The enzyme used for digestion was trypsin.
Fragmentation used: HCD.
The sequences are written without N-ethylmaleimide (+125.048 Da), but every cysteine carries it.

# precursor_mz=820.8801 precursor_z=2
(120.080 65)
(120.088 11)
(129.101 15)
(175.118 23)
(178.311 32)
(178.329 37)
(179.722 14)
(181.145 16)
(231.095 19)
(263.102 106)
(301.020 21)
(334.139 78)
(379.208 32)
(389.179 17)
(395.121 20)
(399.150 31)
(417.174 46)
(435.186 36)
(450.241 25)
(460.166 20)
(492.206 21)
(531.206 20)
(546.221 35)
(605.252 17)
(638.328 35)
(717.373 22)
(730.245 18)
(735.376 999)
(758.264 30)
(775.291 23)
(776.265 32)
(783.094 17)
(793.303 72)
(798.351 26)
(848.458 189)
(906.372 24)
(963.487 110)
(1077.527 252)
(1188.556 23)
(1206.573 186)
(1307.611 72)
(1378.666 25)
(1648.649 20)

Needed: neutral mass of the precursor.
The calculation (m/z − 1.00728) × 2 returns 1639.746 Da.

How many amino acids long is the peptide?
15 residues in total.

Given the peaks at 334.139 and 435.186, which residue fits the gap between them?
The residue matching the gap of 101.047 is threonine (T), residue mass 101.048.

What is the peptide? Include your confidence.
FDATENDIPSTAGFR
Conf.: 99%

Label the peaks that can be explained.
[(175.118, "y(1)"), (379.208, "y(3)"), (450.241, "y(4)"), (638.328, "y(6)"), (735.376, "y(7)"), (848.458, "y(8)"), (963.487, "y(9)"), (1077.527, "y(10)"), (1206.573, "y(11)"), (1307.611, "y(12)"), (1378.666, "y(13)"), (263.102, "b(2)"), (334.139, "b(3)"), (435.186, "b(4)"), (793.303, "b(7)"), (906.372, "b(8)"), (717.373, "y(7)-H2O"), (1188.556, "y(11)-H2O"), (417.174, "b(4)-H2O"), (546.221, "b(5)-H2O"), (775.291, "b(7)-H2O"), (776.265, "b(7)-NH3"), (231.095, "int TE"), (460.166, "int TEND"), (120.080, "immonium F")]

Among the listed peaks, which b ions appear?
b2, b3, b4, b7 and b8.